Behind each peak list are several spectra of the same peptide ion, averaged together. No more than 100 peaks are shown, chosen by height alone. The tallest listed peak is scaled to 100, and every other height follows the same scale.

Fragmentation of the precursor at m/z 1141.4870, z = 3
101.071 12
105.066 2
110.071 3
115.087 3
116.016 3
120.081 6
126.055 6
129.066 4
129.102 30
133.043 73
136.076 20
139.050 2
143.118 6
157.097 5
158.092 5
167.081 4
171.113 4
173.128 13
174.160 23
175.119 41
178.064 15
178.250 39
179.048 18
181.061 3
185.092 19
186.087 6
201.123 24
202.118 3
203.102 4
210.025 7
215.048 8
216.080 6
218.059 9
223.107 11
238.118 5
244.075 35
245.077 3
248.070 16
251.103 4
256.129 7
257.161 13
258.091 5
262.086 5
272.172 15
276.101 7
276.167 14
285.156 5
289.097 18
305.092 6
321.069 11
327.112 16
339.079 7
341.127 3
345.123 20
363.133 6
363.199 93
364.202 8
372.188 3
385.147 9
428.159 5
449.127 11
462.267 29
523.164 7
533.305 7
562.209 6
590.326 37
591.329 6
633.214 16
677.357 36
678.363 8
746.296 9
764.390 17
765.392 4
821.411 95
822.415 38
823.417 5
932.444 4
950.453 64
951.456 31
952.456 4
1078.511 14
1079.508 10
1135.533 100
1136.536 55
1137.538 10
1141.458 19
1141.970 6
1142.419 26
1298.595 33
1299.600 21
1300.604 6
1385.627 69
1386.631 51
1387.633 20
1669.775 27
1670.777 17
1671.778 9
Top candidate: QPSC[Carbamidomethyl]C[Carbamidomethyl]QISSC[Carbamidomethyl]GTGC[Carbamidomethyl]GIGGGISYGQEGSSGAVSTR (0.90)
Modified residues: carbamidomethylation on C4, carbamidomethylation on C5, carbamidomethylation on C10 and carbamidomethylation on C14
Molecular formula: C133H216N44O54S4
Theoretical neutral mass: 3421.4391 Da
Intensity explained: 78%
Backbone bonds with an ion: 16 of 33
Source protein: Keratin-associated protein 1-5 (KRTAP1-5, Q9BYS1)
Residues: 82-115
Species: Homo sapiens
Interpreted peaks: 101.071 a1, 129.066 GA internal, 133.043 imm(C(cam)), 136.076 imm(Y), 143.118 GI-CO internal, 157.097 PS-CO internal, 158.092 y1-NH3, 167.081 PS-H2O internal, 171.113 GI internal, 173.128 IS-CO internal, 175.119 y1, 185.092 PS internal, 186.087 GQ internal, 201.123 IS internal, 218.059 C[Carbamidomethyl]G internal, 223.107 SY-CO internal, 248.070 SC[Carbamidomethyl] internal, 251.103 SY internal, 276.167 y2, 285.156 a3, 289.097 C[Carbamidomethyl]Q internal, 305.092 SC[Carbamidomethyl]G internal, 321.069 C[Carbamidomethyl]C[Carbamidomethyl] internal, 327.112 PSC[Carbamidomethyl]-H2O internal, 345.123 PSC[Carbamidomethyl] internal, 363.199 y3, 364.202 y3 iso1, 449.127 C[Carbamidomethyl]C[Carbamidomethyl]Q internal, 462.267 y4, 533.305 y5, 562.209 C[Carbamidomethyl]C[Carbamidomethyl]QI internal, 590.326 y6, 591.329 y6 iso1, 633.214 b5, 677.357 y7, 678.363 y7 iso1, 746.296 PSC[Carbamidomethyl]C[Carbamidomethyl]QI internal, 764.390 y8, 765.392 y8 iso1, 821.411 y9, 822.415 y9 iso1, 823.417 y9 iso2, 932.444 y10-H2O, 950.453 y10, 951.456 y10 iso1, 952.456 y10 iso2, 1078.511 y11, 1079.508 y11 iso1, 1135.533 y12, 1136.536 y12 iso1, 1137.538 y12 iso2, 1298.595 y13, 1299.600 y13 iso1, 1300.604 y13 iso2, 1385.627 y14, 1386.631 y14 iso1, 1387.633 y14 iso2, 1669.775 y18, 1670.777 y18 iso1, 1671.778 y18 iso2

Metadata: organism=Homo sapiens. Fragmentation mode: HCD.